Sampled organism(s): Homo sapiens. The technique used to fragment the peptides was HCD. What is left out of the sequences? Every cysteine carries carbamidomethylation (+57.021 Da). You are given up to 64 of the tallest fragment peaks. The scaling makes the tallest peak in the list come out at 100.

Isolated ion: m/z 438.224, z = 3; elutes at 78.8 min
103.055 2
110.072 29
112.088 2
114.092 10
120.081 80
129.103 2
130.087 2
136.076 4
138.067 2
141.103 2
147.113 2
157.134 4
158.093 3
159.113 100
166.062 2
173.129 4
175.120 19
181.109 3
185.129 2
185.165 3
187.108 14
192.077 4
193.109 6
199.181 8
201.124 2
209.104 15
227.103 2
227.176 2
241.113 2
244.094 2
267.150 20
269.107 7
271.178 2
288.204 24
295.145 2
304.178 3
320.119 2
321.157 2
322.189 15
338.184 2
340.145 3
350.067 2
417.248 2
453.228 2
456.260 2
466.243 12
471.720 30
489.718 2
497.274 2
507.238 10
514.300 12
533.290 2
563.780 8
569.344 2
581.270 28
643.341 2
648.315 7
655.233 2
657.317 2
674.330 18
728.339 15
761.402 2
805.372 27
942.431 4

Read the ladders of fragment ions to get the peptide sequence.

The neutral mass of the precursor (m/z 438.224, 3+) is 1311.650 Da.

y ions, from the C-terminus, starting at water plus a proton (19.018):
y1 175.120: +156.102 = R
y2 288.204: +113.084 = L/I
y3 417.248: +129.044 = E
y4 514.300: +97.052 = P
y5 674.330: +160.030 = C(+57.02)
y6 805.372: +131.042 = M
y7 942.431: +137.059 = H
MH+ minus the last y ion: 370.23 = an unassigned stretch

Together the steps give [370.23 Da]HMCPELR, with each open stretch written as its mass. Read L as L or I.

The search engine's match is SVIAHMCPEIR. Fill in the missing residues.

370.23: SVIA, 370.222 by calculation
The whole peptide comes to 1311.643 Da, against 1311.650 measured.

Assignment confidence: 0.99
Explained peaks: 110.072 [imm(H)] | 112.088 [imm(R-NH3)] | 157.134 [internal IA-CO] | 158.093 [y1-NH3] | 159.113 [a2] | 175.120 [y1] | 181.109 [internal AH-CO] | 185.129 [internal IA] | 187.108 [b2] | 209.104 [internal AH] | 227.103 [internal PE] | 241.113 [internal HM-CO] | 269.107 [internal HM] | 271.178 [y2-NH3] | 288.204 [y2] | 322.189 [internal IAH] | 340.145 [internal AHM] | 417.248 [y3] | 453.228 [internal IAHM] | 471.720 [y7^2+] | 497.274 [y4-NH3] | 507.238 [y8^2+] | 514.300 [y4] | 563.780 [y9^2+] | 674.330 [y5] | 805.372 [y6] | 942.431 [y7]